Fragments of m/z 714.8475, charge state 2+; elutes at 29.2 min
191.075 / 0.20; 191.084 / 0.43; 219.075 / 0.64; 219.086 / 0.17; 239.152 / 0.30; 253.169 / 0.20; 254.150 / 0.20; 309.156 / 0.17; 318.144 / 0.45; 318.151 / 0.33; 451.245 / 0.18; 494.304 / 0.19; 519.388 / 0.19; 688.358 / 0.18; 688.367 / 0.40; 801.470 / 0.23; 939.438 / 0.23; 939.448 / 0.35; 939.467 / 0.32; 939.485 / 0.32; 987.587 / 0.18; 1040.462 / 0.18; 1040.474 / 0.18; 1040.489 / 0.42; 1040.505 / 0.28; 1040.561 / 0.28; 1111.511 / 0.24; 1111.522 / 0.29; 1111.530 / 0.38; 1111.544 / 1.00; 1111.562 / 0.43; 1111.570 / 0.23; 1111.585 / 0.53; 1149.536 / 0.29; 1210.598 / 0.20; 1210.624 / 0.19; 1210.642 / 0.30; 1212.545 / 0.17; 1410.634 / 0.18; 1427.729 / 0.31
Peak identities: a2 at 191.084; b2 at 219.075; b3-CH4SO at 254.150; b3 at 318.151; y4 at 494.304; y8 at 939.448; y9 at 1040.505; y10 at 1111.544; y11 at 1210.598
Best hit: M[Oxidation]AVATGSWDSFLK
Probability: 90%
Mods: oxidation on M1; Chemical formula: C64H97N15O20S; Monoisotopic mass: 1427.6755 Da; Error: +3.5 ppm; Observed mass: 1427.680 Da; Residues whose order the peaks leave open: M1-A2, G6-D9, S10-K13

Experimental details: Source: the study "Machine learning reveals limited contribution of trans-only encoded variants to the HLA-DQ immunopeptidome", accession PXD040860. The specimen is from Homo sapiens. Sample conditions: run type: fraction series; strain: IHW09063; material: HLA-homozygous B lymphoblastoid cells; medium: RPMI with 15% fetal bovine serum and sodium pyruvate; extract: HLA-DQ-bound peptides (SPVL3 antibody affinity eluate); fraction: RP-HPLC fraction 23. Protease digestion: not performed. Analysis was carried out on TripleTOF 5600.